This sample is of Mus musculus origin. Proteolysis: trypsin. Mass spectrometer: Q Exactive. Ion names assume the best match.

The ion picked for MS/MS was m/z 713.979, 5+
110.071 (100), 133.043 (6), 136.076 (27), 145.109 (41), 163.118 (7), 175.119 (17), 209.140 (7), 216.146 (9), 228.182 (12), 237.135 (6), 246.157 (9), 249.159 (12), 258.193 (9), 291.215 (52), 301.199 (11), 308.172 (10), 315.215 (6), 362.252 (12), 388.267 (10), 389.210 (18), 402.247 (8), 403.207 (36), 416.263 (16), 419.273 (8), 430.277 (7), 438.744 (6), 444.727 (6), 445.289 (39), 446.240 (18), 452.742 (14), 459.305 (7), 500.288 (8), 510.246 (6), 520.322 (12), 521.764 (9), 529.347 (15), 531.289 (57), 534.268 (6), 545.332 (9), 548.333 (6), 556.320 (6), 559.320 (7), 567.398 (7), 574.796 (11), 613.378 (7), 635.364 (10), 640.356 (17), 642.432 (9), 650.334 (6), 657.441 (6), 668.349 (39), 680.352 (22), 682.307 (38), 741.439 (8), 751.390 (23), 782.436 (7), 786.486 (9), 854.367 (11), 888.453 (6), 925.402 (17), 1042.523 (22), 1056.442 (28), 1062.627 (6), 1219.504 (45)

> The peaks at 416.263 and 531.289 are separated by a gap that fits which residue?
Gap of 115.026 observed, consistent with residue mass 115.027 for aspartate (D).

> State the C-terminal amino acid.
Lysine, K.

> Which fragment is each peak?
291.215 = y1 +K(itraq4); 419.273 = y2 +Q; 520.322 = y3 +T; 680.352 = y4 +C(cam); 751.390 = y5 +A; 888.453 = y6 +H; 444.727 = y6(2+); 1042.523 = y8 +PG; 521.764 = y8(2+); 216.146 = b1 +(itraq4)-A; 416.263 = b3 +LS; 531.289 = b4 +D; 668.349 = b5 +H; 403.207 = b6(2+) +H; 452.742 = b7(2+) +V; 534.268 = b8(2+) +Y; 402.247 = y2-NH3; 650.334 = b5-H2O; 388.267 = a3; 640.356 = a5; 209.140 = int. HV-CO; 237.135 = int. HV; 110.071 = imm H; 133.043 = imm C(cam); 136.076 = imm Y; 145.109 = intact tag

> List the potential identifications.
(itraq4)-ALSDHHVYLEGTLLK(itraq4)PNM(ox)VTPGHAC(cam)TQK(itraq4)
ID confidence: secure